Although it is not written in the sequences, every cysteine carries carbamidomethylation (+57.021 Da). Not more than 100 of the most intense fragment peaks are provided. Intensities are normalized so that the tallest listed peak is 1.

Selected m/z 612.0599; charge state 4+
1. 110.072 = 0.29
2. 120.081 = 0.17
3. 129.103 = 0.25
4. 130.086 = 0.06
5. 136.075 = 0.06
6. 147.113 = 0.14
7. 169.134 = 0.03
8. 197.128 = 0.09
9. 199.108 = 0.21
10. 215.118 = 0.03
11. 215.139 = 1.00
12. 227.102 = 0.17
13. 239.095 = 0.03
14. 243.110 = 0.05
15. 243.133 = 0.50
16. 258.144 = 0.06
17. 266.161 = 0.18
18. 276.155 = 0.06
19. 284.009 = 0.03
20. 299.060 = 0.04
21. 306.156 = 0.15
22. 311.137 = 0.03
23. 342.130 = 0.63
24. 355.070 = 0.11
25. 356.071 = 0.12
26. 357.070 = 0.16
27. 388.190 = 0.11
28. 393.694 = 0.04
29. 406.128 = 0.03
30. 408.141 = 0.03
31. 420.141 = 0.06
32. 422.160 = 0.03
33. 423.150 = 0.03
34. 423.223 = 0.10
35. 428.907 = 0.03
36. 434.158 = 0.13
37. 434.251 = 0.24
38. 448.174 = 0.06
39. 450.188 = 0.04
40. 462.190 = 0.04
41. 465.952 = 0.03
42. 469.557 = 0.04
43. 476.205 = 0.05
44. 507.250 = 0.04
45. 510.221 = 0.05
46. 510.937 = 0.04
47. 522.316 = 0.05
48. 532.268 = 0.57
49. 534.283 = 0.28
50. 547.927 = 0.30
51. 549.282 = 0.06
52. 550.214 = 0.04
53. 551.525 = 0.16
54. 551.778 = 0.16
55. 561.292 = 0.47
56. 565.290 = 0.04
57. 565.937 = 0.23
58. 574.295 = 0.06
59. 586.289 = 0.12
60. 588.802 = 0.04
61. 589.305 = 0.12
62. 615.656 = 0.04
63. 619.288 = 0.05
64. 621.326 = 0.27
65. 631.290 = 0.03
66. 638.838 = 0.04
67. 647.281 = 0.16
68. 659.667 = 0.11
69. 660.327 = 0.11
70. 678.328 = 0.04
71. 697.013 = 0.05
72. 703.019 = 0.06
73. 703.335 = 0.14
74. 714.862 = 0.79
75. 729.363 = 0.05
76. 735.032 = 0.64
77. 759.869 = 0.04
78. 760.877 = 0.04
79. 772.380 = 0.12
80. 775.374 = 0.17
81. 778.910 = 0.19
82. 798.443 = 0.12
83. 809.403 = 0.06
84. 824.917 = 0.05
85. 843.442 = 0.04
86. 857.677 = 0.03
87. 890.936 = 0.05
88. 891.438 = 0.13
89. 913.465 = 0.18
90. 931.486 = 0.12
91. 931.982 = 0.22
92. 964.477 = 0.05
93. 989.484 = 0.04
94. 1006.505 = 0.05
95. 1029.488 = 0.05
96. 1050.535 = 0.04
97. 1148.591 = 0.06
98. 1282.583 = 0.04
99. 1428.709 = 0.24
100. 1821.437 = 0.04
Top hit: LEPEDPAHKPPSPHDLVYFEK (prob. 99%)
Modifications: none
Precursor error: +3.8 ppm
Bond coverage: 14 of 20
Protein: Proto-oncogene Wnt-1 (WNT1, P04628)
Residues: 274-294
Species: Homo sapiens
Precursor neutral mass: 2444.210 Da
Order taken from the database: L1-E2, P3-E4, P6-A7, P10-S12, L16-V17
Marked peaks:
y1	147.113
y2	276.155
y3	423.223
y4	586.289
y6	798.443
y7	913.465
y8	1050.535
y9^2	574.295
y12	1428.709
y12^2	714.862
y13^2	778.910
y14^3	565.290
y16^2	931.486
y16^3	621.326
y17^3	659.667
y19^3	735.032
y19^4	551.525
b2	243.133
y1-18	129.103
y1-17	130.086
y2-18	258.144
a2	215.139
EP-28 internal	199.108
EP internal	227.102
HK internal	266.161
PAH internal	306.156
YF internal	311.137
PED internal	342.130
PAHK internal	434.251
PEDPA internal	510.221
PEDPAH internal	647.281
H immonium	110.072
F immonium	120.081
Y immonium	136.075
y19^4 13C	551.778
y16^2 13C	931.982

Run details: The sample originates from Homo sapiens. Digestion was done with trypsin. Fragment ions were generated by HCD.